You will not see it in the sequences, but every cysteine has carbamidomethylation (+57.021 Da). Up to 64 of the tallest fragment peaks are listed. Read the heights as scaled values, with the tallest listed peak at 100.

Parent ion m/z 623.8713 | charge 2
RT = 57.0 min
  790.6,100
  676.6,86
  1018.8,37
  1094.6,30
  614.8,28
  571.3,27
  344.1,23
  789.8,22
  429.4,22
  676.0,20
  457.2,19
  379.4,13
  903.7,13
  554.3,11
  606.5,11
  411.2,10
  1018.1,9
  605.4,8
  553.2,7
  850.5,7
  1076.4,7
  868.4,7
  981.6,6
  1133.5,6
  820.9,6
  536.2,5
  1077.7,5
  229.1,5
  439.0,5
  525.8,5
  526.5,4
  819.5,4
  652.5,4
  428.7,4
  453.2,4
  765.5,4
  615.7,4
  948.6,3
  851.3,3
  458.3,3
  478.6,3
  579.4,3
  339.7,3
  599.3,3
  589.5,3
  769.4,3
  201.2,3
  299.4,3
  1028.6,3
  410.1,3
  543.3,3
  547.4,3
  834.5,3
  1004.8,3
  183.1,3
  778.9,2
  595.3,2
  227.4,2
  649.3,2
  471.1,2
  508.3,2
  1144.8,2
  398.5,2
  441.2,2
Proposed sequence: LDDINPTVLIK[+6.0201], 0.99
Modified residues: a heavy SILAC label on K11 | Bond coverage: 9 of 10 | From protein: Prostaglandin G/H synthase 2 (Ptgs2, Q05769) | Residues: 588-598
Fragment annotation: 201.2 is a2, 229.1 is b2, 344.1 is b3, 379.4 is y3, 429.4 is a4, 457.2 is b4, 458.3 is b4 13C, 478.6 is y4, 543.3 is a5, 553.2 is b5-H2O, 554.3 is b5-NH3, 571.3 is b5, 579.4 is y5, 614.8 is prec-H2O^2, 676.6 is y6, 769.4 is b7, 790.6 is y7, 850.5 is b8-H2O, 868.4 is b8, 903.7 is y8, 981.6 is b9, 1018.8 is y9, 1077.7 is b10-NH3, 1094.6 is b10

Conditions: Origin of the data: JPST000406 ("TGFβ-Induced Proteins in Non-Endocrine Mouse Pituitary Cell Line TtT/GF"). In terms of species, the sample is from Mus musculus. Sample details: strain: TtT/GF; material: cultured cells; silac mix: vehicle (light) and TGFβ (heavy); fraction: fraction 2. The peptides come from proteins digested with trypsin. Instrument used: LTQ Orbitrap. Fragment m/z values are accurate only to about 0.5.